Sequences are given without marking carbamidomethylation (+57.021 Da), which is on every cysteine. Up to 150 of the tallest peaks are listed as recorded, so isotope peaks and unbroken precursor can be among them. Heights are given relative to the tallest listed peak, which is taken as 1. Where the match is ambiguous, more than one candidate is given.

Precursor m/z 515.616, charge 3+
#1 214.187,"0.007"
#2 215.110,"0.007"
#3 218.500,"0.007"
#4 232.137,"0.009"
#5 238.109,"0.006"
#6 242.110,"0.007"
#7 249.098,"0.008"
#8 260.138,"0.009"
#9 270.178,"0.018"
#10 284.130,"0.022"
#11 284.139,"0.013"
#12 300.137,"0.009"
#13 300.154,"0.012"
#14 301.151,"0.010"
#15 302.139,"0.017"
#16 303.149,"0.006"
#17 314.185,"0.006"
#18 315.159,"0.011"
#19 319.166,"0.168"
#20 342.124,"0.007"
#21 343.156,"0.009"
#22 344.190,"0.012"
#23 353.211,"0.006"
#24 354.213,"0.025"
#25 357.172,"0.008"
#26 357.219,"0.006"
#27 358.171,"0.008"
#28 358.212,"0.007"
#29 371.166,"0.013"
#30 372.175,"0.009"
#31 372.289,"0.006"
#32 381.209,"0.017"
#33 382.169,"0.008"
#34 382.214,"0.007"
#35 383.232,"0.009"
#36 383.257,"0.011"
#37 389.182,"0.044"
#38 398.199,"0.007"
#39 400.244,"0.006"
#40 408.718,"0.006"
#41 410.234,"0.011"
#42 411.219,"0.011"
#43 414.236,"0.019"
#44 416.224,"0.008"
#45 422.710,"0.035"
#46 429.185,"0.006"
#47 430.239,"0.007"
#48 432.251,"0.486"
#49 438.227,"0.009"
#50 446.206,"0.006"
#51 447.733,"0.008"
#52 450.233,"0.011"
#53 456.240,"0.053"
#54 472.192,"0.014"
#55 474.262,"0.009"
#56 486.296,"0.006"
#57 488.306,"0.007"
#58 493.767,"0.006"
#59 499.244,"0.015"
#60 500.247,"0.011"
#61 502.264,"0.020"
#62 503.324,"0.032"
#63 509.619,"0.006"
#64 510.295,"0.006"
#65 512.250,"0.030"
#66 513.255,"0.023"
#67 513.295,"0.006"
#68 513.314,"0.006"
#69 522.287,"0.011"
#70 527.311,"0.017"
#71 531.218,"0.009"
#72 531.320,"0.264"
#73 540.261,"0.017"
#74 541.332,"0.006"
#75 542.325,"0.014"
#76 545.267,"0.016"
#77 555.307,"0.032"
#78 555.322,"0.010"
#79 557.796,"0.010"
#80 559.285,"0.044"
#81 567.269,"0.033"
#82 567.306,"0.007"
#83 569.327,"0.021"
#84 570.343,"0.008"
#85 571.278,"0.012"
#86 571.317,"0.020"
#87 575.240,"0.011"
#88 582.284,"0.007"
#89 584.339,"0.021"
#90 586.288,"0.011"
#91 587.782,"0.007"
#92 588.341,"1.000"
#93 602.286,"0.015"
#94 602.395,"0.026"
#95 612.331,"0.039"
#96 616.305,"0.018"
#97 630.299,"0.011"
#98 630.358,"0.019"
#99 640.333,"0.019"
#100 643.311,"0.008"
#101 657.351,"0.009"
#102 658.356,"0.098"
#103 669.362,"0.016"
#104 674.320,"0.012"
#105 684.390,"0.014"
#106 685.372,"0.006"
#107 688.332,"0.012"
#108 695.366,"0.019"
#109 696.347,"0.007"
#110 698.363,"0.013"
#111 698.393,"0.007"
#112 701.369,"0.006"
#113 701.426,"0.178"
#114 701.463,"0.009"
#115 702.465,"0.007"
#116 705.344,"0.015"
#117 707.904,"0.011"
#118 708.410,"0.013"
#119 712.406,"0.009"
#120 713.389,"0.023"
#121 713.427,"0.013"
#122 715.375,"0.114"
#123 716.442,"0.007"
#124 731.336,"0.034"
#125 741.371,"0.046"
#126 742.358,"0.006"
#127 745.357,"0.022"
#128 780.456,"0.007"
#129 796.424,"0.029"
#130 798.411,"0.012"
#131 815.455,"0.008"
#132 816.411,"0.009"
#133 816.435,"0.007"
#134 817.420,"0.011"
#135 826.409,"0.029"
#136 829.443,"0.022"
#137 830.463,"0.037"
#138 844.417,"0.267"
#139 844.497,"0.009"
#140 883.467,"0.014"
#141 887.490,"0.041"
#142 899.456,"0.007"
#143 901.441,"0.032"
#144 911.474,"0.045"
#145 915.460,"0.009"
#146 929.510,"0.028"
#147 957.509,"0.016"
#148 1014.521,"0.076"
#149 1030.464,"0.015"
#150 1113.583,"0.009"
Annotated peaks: y2 +GR 232.137; y3 +S 319.166; y4 +I 432.251; y5 +V 531.320; y6 +G 588.341; y7 +I 701.426; y8 +E 830.463; y9 +G 887.490; y11++ +GV 522.287; b2 +MK 260.138; b3 +E 389.182; b4 +I 502.264; b5 +G 559.285; b6 +V 658.356; b7 +G 715.375; b8 +E 844.417; b8++ 422.710; b9 +I 957.509; b10 +G 1014.521; b11 +V 1113.583; b13++ +IS 657.351; y2-NH3 215.110; y3-NH3 302.139; y4-H2O 414.236; y5-H2O 513.314; y6-NH3 571.317; y7-NH3 684.390; y11-H2O++ 513.295; y14-H2O++ 698.393; b3-H2O 371.166; b6-H2O 640.333; b8-H2O 826.409; b10-NH3++ 499.244; a6 630.358; a9 929.510; prec-H2O+++ 509.619; int(IGV) 270.178; int(EIG) 300.154; int(GVGE) 343.156; int(GEIG) 357.172
Ranked matches:
* MKEIGVGEIGVISGR 0.99
Mods: none
Elemental formula: C66H117N19O21S
Calculated monoisotopic mass: 1543.8392 Da
Cleavages seen: 12 of 14
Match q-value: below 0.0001
Measured neutral mass: 1543.826 Da
Stretches of unproven order: M1-K2, G14-R15

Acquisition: The digest was prepared with trypsin.